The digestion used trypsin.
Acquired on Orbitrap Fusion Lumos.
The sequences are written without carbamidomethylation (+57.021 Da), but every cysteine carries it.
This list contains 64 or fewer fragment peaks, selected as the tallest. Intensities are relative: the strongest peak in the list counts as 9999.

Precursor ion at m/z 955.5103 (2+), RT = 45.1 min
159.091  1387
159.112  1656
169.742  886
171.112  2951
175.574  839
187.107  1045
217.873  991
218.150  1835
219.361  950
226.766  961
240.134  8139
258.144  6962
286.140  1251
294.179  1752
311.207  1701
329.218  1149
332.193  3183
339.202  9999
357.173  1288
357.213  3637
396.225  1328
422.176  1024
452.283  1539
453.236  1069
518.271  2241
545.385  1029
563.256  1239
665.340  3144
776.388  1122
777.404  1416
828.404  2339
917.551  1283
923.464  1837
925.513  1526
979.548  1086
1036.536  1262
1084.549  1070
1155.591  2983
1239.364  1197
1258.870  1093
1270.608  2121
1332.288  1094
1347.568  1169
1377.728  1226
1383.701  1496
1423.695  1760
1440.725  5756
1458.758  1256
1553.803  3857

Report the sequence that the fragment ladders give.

With a charge of 2+, the precursor at m/z 955.5103 amounts to 1909.006 Da as a neutral molecule.

Start at 19.018 (water plus a proton) and follow the y series from the C-terminus:
y2 218.150: +199.132 = maybe A + K; order not shown
y3 332.193: +114.043 = N
y4 518.271: +186.078 = W
y5 665.340: +147.069 = F
y6 828.404: +163.064 = Y
y8 1084.549: +256.145 = maybe K + Q; order not shown
y9 1155.591: +71.042 = A
y10 1270.608: +115.017 = D
y11 1383.701: +113.093 = L/I
y12 1440.725: +57.024 = G
y13 1553.803: +113.078 = L/I
Last y ion to MH+: 356.21 = a gap, not read here

b series, read from the N-terminus, starting from a proton (1.007):
b2 171.112: +170.105 = maybe A + V, or G + L/I; order not shown
b3 258.144: +87.032 = S
b4 357.213: +99.069 = V

Putting the steps together: <gap 170.105>SVLGLDA<gap 256.145>YFWN<gap 199.132>. This is not a full sequence. Each L may be isoleucine.

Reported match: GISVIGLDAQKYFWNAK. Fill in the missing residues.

Gap 170.105 -> GI (170.106)
Gap 256.145 -> QK (256.154)
Gap 199.132 -> AK (199.132)
Calculated mass 1909.010 Da; observed 1909.006 Da.

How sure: firm, 99%
Matched peaks: Imm-W 159.091 | internal SV-CO 159.112 | b2 171.112 | internal SV 187.107 | y2 218.150 | b3-H2O 240.134 | b3 258.144 | internal GLD 286.140 | a4 329.218 | y3 332.193 | b4-H2O 339.202 | internal GLDA 357.173 | b4 357.213 | b5-H2O 452.283 | y4 518.271 | y5 665.340 | y13^2 777.404 | y6 828.404 | y8 1084.549 | y9 1155.591 | y10 1270.608 | y11 1383.701 | y12-NH3 1423.695 | y12 1440.725 | y13 1553.803